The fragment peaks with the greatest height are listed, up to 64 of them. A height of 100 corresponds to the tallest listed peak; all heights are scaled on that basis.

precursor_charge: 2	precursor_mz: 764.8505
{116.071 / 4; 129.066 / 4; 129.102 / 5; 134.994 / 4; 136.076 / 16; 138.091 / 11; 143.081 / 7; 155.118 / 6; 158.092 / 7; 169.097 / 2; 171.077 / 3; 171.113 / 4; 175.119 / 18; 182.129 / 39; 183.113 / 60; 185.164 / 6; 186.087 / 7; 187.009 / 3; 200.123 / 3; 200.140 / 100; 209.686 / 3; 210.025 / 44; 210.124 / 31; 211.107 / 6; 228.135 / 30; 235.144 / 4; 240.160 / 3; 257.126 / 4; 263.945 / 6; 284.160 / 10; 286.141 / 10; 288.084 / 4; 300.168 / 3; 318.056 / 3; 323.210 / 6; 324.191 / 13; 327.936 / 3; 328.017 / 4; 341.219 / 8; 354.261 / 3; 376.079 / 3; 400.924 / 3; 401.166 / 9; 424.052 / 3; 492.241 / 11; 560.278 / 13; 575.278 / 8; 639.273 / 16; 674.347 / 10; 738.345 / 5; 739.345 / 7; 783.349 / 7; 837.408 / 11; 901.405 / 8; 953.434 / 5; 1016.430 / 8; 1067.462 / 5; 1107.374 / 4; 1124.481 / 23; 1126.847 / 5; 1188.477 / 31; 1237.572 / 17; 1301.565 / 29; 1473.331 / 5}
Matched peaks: {"immonium Y": 136.08, "y1-NH3+": 158.09, "int LG": 171.11, "y1+": 175.12, "a2+": 200.14, "b2-H2O+": 210.12, "b2-NH3+": 211.11, "b2+": 228.14, "int LGN[Deamidated]": 286.14, "int GN[Deamidated]D": 288.08, "b3-H2O+": 323.21, "b3-NH3+": 324.19, "b3+": 341.22, "int LGN[Deamidated]D": 401.17, "y4+": 492.24, "y5-CH4SO+": 575.28, "y5+": 639.27, "y6-CH4SO+": 674.35, "y6+": 738.35, "y7-CH4SO+": 837.41, "y7+": 901.41, "y8+": 1016.43, "y9-CH4SO+": 1067.46, "b10+": 1124.48, "y10+": 1188.48, "y11-CH4SO+": 1237.57, "y11+": 1301.57}
Shortlist:
  QVLGN[Deamidated]DYVM[Oxidation]STER | high
Mods: deamidation on N5 and oxidation on M9; Calculated monoisotopic mass: 1527.6875 Da; Matched intensity: 59%; Backbone bonds with an ion: 9 of 12; Source protein: Phycobilisome rod linker polypeptide (Synpcc7942_1049, Q31PE0); Position in protein: 42-54; Protein's organism: Synechococcus elongatus; Neutral mass: 1527.686 Da; Order taken from the database: Q1-V2, G4-N5, T11-E12

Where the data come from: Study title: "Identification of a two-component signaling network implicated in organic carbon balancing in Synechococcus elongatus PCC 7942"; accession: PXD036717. Source species: Synechococcus elongatus PCC 7942 = FACHB-805. Experimental condition: strain: PCC 7942; material: cells; genotype: sucrose export strain (CscB-SPS); extract: streptavidin-enriched biotinylated proteins; comparison: NblS-APEX2 bait versus parent strain without fusion. The proteins had been digested by trypsin. Instrument: Q Exactive. Fragment peaks have been charge-reduced to 1+ wherever their charge could be determined.